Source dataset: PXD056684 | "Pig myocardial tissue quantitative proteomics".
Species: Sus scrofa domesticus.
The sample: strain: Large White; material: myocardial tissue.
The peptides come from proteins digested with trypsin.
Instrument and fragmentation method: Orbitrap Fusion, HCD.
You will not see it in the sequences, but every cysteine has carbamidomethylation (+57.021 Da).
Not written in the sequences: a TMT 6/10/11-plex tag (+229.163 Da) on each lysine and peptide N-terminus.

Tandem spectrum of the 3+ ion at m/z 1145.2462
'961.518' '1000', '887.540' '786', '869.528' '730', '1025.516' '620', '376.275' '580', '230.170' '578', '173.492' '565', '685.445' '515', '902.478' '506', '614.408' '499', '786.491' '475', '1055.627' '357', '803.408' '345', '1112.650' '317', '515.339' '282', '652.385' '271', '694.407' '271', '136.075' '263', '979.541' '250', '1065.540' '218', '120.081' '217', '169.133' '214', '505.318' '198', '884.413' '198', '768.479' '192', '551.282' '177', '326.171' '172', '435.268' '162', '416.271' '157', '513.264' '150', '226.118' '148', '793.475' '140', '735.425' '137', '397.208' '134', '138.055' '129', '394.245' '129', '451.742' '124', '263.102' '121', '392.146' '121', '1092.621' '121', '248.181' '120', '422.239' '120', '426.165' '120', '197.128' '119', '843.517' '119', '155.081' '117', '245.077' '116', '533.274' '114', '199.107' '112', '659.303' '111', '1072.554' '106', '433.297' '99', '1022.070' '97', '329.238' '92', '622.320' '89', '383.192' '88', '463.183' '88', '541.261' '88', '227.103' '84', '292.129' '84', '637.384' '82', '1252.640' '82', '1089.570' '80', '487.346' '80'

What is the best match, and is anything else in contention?
VSVVATTPAGPVEAFDFAEYQPEM(+15.99)FEK
Posterior probability: 99%
Not ruled out: none found

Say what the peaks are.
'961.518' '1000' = y6-CH4SO, '887.540' '786' = b7, '869.528' '730' = b7-H2O, '1025.516' '620' = y6, '376.275' '580' = y1, '230.170' '578' = intact tag, '173.492' '565' = ?, '685.445' '515' = b5, '902.478' '506' = ?, '614.408' '499' = b4, '786.491' '475' = b6, '1055.627' '357' = b9, '803.408' '345' = ?, '1112.650' '317' = b10, '515.339' '282' = b3, '652.385' '271' = y3, '694.407' '271' = ?, '136.075' '263' = Imm-Y, '979.541' '250' = ?, '1065.540' '218' = ?, '120.081' '217' = Imm-F, '169.133' '214' = internal PV-CO, '505.318' '198' = y2, '884.413' '198' = ?, '768.479' '192' = b6-H2O, '551.282' '177' = internal PAGPVE, '326.171' '172' = internal PVE, '435.268' '162' = ?, '416.271' '157' = b2, '513.264' '150' = y6^2, '226.118' '148' = internal QP, '793.475' '140' = ?, '735.425' '137' = y4-CH4SO, '397.208' '134' = internal PVEA, '138.055' '129' = ?, '394.245' '129' = ?, '451.742' '124' = ?, '263.102' '121' = internal FD, '392.146' '121' = ?, '1092.621' '121' = ?, '248.181' '120' = ?, '422.239' '120' = internal PAGPV, '426.165' '120' = ?, '197.128' '119' = internal PV, '843.517' '119' = ?, '155.081' '117' = internal GP, '245.077' '116' = ?, '533.274' '114' = ?, '199.107' '112' = internal TP, '659.303' '111' = internal PVEAFD, '1072.554' '106' = ?, '433.297' '99' = ?, '1022.070' '97' = ?, '329.238' '92' = b1, '622.320' '89' = ?, '383.192' '88' = internal GPVE, '463.183' '88' = internal EAFD, '541.261' '88' = ?, '227.103' '84' = internal PE, '292.129' '84' = internal YQ, '637.384' '82' = ?, '1252.640' '82' = y8-CH4SO, '1089.570' '80' = y7-CH4SO, '487.346' '80' = a3

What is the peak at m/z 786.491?
m/z 786.491, ion b6, the first 6 residues (VSVVAT), charge 1+.

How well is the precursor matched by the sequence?
Calculated m/z 1145.2474 implies an error of -1.1 ppm.